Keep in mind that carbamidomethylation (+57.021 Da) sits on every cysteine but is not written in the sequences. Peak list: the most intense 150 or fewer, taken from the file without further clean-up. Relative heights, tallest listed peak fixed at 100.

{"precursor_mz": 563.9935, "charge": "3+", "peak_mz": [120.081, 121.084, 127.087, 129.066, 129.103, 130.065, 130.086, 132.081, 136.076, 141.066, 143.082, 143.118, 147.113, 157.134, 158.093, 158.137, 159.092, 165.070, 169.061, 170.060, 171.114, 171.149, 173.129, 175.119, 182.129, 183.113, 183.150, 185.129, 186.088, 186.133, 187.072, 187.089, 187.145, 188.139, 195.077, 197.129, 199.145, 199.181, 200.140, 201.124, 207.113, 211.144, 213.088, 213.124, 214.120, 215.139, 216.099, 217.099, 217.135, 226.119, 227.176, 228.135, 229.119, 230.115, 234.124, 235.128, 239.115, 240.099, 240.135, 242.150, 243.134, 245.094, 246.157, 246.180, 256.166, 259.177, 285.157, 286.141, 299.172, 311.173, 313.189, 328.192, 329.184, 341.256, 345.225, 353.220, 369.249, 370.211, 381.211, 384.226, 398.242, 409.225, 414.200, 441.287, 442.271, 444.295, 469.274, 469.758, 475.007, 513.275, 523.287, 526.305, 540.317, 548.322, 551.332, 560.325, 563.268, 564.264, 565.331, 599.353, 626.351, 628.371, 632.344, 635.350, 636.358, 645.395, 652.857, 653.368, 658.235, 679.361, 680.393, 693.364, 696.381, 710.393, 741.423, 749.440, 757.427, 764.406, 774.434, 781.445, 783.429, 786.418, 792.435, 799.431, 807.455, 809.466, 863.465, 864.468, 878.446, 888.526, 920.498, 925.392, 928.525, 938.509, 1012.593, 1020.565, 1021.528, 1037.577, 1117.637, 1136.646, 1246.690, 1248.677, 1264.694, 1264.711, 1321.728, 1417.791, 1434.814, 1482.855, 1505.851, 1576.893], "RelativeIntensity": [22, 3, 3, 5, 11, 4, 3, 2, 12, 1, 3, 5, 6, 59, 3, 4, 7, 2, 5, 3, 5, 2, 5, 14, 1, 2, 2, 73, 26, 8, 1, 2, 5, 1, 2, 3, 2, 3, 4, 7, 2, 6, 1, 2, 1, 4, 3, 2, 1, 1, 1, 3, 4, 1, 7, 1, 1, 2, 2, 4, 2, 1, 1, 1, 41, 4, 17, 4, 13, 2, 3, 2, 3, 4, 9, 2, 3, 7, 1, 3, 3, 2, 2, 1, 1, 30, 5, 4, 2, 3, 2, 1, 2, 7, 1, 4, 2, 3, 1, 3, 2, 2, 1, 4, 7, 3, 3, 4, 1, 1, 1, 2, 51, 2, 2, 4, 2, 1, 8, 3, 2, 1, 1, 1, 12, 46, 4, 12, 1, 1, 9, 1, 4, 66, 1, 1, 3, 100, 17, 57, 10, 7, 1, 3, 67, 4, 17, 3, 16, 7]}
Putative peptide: IAALGQVVELHDVGLR [near certain]
PTMs: none
Molecular formula: C75H128N22O22
Precursor error: +0.8 ppm
Explained intensity: 71%
Bond coverage: 13 of 15
From protein: 2-octaprenyl-6-methoxyphenyl hydroxylase (ubiH, A0A7H8UD48)
Location: 99-114
Species: Enterobacter cloacae
Residues the ladder does not order: H11-D12, G14-L15
Explained peaks: {"143.082": "AA internal", "143.118": "LG-CO internal", "157.134": "a2+", "158.093": "y1-NH3+", "158.137": "a2+ isotope", "171.114": "LG internal", "171.149": "VV-CO internal", "175.119": "y1+", "185.129": "b2+", "186.088": "GQ internal", "186.133": "b2+ isotope", "187.089": "GQ internal isotope", "199.145": "VV internal", "200.140": "QV-CO internal", "201.124": "VE-CO internal", "215.139": "EL-CO internal", "228.135": "QV internal", "229.119": "VE internal", "242.150": "ALG internal", "243.134": "EL internal", "256.166": "b3+", "285.157": "GQV internal", "299.172": "LGQ internal", "313.189": "AALG internal", "341.256": "a4+", "345.225": "y3+", "369.249": "b4+", "370.211": "ALGQ internal", "384.226": "GQVV internal", "398.242": "LGQV internal", "444.295": "y4+", "469.758": "y8++", "652.857": "y12-NH3++", "679.361": "y6-NH3+", "696.381": "y6+", "792.435": "y7-NH3+", "809.466": "y7+", "920.498": "y8-H2O+", "938.509": "y8+", "1037.577": "y9+", "1136.646": "y10+", "1246.690": "b12+", "1264.711": "y11+", "1321.728": "y12+", "1417.791": "y13-NH3+", "1434.814": "y13+", "1505.851": "y14+", "1576.893": "y15+"}

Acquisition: The sample analysed here came from Enterobacter cloacae. The digestion used trypsin. Tandem mass spectra were obtained on Q Exactive Plus. Fragment peaks have been charge-reduced to 1+ wherever their charge could be determined.